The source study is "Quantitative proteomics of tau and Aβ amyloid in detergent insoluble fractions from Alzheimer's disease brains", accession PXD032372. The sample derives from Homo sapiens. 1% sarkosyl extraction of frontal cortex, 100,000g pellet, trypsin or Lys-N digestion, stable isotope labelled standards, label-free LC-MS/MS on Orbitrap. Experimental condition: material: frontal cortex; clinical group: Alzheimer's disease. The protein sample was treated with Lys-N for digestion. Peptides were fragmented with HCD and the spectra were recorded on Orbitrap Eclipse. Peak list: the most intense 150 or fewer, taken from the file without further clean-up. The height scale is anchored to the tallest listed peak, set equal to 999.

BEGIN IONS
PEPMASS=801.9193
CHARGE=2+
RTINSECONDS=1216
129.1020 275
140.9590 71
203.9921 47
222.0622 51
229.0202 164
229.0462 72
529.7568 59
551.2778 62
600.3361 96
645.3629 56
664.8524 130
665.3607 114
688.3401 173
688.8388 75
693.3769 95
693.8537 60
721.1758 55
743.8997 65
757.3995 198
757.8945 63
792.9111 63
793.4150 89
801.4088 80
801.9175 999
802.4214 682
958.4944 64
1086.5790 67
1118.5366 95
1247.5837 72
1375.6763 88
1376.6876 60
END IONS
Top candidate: KVKETQEDKLEGGAA, 99%
PTMs: none
Chemical formula: C67H115N19O26
Calculated monoisotopic mass: 1601.8261 Da
Precursor error: -1.3 ppm
Bonds covered: 9 of 14
Protein match: Band 4.1-like protein 2 (EPB41L2, O43491)
Protein positions: 176-190
Taxon: Homo sapiens
Peaks accounted for:
ion	m/z
y7	645.36
y11	1118.54
y12	1247.58
y13	1375.68
y13(2+)	688.34
b8	958.49
b9	1086.58
b10(2+)	600.34
b11(2+)	664.85
b12(2+)	693.38
b14(2+)	757.40
precursor-H2O(2+)	792.91
precursor-NH3(2+)	793.42
y13(2+) iso1	688.84
b14(2+) iso1	757.89
y13 iso1	1376.69